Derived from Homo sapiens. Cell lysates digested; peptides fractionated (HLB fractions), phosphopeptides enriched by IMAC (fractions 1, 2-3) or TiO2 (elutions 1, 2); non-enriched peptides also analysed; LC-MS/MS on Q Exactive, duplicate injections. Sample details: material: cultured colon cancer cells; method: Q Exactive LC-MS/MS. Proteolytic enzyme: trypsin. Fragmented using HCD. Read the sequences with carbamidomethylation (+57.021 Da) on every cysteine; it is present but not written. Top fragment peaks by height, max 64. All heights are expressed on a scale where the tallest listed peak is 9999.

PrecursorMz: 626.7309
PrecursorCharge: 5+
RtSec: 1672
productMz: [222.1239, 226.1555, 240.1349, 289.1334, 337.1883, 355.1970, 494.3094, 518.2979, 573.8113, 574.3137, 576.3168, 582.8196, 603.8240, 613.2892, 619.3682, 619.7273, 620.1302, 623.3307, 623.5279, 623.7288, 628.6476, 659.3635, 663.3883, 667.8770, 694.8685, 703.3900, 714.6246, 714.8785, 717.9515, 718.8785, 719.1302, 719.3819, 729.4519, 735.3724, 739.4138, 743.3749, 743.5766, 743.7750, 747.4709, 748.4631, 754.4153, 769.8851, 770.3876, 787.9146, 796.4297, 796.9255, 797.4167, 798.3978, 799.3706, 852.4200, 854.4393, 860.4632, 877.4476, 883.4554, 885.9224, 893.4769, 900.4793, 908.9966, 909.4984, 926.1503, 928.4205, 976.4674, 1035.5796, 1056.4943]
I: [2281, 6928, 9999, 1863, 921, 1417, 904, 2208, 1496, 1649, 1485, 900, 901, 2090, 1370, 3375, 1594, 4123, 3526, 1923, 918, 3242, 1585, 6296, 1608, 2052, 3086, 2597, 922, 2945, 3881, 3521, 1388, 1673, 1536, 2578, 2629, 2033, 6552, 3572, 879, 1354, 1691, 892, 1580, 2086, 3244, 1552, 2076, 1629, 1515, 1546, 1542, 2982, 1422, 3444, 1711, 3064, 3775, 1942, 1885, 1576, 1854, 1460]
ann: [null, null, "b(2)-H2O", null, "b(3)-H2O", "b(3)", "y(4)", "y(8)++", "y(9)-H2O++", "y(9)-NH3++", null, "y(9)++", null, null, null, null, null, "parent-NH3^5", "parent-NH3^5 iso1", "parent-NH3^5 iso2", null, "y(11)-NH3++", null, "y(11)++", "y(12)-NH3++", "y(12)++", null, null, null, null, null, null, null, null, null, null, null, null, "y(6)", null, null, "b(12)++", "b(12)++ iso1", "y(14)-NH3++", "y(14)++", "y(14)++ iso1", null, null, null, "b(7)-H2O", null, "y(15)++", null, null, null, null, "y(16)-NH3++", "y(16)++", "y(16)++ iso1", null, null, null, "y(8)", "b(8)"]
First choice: EKPKEEEWEKPKDAAGLECKPRPLHK
Estimated confidence: 90%
Other contenders: none close
Modified residues: only the fixed ones
Formula: C138H221N39O42S
Calculated mass: 3128.6077 Da
Species: Homo sapiens
Precursor neutral mass: 3128.618 Da